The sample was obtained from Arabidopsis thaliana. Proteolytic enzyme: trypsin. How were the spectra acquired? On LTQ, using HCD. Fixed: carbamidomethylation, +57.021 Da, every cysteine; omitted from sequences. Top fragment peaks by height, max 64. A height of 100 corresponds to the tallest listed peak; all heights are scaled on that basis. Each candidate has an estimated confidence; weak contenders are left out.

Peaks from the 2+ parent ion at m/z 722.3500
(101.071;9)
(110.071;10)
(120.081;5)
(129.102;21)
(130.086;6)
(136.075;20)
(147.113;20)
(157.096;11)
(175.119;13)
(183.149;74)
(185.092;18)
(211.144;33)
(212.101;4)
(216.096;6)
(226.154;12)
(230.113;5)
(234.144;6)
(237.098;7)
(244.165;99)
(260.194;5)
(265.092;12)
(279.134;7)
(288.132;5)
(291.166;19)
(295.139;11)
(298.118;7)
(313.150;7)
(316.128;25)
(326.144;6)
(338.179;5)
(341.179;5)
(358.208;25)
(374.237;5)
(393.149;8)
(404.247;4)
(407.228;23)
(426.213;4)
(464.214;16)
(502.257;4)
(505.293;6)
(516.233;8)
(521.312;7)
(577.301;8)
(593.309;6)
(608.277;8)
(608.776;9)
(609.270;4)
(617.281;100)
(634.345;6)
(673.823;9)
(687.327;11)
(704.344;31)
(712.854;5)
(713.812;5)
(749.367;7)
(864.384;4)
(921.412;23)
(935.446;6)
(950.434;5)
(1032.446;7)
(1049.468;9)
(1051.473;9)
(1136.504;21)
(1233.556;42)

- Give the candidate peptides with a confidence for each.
  PLPSQGDDETIGSK
Reliability: 0.99

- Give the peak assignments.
    617.281 y12^2
  183.149 a2
  1233.556 y12
  211.144 b2
  921.412 y9
  129.102 y1-18
  1136.504 y11
  147.113 y1
  291.166 y3
  185.092 internal-PS
  295.139 internal-PSQ-18
  157.096 internal-PS-28
  1049.468 y10
  608.776 y12-18^2 iso1
  673.823 y13^2
  101.071 imm. Q
  608.277 y12-18^2
  516.233 y10-18^2
  313.150 internal-PSQ
  1032.446 y10-17
  749.367 y7
  634.345 y6
  216.096 internal-SQ
  130.086 y1-17
  505.293 y5
  234.144 y2
  404.247 y4
  864.384 y8

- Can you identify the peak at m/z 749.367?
  mz=749.367; ion=y7; description=the last 7 residues (DETIGSK), charge 1+

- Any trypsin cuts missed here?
  None.

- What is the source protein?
  WD repeat-containing protein 26 homolog (WDR26, Q9FNN2), residues 47 to 60.

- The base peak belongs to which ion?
  The ion observed at m/z 617.281 is y12^2. It represents the last 12 residues (PSQGDDETIGSK), charge 2+.